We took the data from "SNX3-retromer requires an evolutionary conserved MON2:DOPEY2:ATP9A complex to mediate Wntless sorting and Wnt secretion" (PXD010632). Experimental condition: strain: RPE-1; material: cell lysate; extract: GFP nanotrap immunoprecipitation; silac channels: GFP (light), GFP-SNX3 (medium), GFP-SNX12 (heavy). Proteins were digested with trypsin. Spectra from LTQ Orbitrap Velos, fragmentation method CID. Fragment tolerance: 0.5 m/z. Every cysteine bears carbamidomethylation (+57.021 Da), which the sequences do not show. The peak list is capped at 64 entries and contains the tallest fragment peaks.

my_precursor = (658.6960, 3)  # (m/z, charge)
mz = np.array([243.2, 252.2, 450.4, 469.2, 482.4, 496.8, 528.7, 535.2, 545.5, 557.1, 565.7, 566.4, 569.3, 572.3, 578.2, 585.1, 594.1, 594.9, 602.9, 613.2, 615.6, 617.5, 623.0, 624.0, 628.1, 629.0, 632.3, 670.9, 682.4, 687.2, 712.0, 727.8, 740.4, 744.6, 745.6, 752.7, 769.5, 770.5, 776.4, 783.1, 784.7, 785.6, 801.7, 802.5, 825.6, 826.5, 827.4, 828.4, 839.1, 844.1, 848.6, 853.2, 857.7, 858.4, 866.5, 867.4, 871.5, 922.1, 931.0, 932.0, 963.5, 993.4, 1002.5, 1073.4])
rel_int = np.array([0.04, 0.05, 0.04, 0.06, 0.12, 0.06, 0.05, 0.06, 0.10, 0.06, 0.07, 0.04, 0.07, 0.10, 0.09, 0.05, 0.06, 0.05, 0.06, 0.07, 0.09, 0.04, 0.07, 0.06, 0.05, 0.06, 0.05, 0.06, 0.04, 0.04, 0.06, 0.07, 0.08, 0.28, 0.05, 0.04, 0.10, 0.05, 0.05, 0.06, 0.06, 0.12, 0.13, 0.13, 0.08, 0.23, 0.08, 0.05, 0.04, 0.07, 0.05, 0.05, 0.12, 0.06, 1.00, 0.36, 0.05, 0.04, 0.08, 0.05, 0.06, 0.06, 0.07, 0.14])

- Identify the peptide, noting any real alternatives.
  ELEDFK[Label:13C(6)15N(2)]LQHGSILGFPK[Label:13C(6)15N(2)] (0.99)

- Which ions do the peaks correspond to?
  243.2: b2, 252.2: y2, 482.4: y9²⁺, 569.3: y5, 578.2: y15³⁺, 602.9: y11²⁺, 615.6: y16³⁺, 670.9: y12²⁺, 682.4: y6, 744.6: y13²⁺, 769.5: y7, 801.7: y14²⁺, 826.5: y8, 827.4: y8 iso1, 857.7: y15-H2O²⁺, 866.5: y15²⁺, 963.5: y9